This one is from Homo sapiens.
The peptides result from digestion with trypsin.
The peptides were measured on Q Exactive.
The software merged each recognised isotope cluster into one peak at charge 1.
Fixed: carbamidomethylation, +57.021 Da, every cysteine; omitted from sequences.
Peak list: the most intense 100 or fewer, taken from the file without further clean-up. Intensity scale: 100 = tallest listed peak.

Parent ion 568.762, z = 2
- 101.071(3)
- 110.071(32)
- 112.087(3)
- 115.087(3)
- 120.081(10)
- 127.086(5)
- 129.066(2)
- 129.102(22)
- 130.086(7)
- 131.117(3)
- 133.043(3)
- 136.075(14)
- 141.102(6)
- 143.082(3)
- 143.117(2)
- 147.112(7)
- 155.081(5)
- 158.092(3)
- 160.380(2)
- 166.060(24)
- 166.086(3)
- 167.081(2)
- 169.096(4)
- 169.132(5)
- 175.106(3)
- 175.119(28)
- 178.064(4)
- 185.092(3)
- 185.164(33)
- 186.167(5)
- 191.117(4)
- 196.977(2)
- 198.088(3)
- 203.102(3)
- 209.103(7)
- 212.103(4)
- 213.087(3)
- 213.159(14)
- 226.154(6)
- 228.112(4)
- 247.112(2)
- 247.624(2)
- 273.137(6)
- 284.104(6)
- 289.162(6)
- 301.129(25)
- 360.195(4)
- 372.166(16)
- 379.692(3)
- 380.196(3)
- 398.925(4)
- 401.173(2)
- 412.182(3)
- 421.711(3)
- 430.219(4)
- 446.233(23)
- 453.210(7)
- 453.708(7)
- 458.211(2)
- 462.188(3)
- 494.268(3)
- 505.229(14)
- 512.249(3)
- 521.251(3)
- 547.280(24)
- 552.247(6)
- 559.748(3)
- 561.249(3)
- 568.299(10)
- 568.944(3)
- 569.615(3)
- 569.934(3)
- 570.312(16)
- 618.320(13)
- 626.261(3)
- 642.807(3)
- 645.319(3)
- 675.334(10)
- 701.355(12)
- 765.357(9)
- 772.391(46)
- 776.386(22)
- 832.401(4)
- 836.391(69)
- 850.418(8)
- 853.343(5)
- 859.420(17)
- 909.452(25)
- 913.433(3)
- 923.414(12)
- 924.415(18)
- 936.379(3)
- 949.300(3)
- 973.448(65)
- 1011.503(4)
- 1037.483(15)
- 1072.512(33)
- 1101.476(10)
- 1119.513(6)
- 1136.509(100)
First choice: YHAM(ox)ISENR
Est. probability: 99%
Molecular formula: C47H73N15O16S; Theoretical neutral mass: 1135.5080 Da; Backbone bonds with an ion: 6 of 8; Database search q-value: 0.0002; Protein: Coiled-coil domain-containing protein 127 (CCDC127, Q96BQ5); Location: 74-82; Measured neutral mass: 1135.509 Da
Ions assigned:
* 175.119 = y1
* 289.162 = y2
* 618.320 = y5
* 765.357 = y6
* 836.391 = y7
* 973.448 = y8
* 301.129 = b2
* 372.166 = b3
* 158.092 = y1-NH3
* 401.173 = y3-NH3
* 701.355 = y6-CH4SO
* 772.391 = y7-CH4SO
* 909.452 = y8-CH4SO
* 273.137 = a2
* 1136.509 = p
* 110.071 = imm(H)
* 112.087 = imm(R-NH3)
* 136.075 = imm(Y)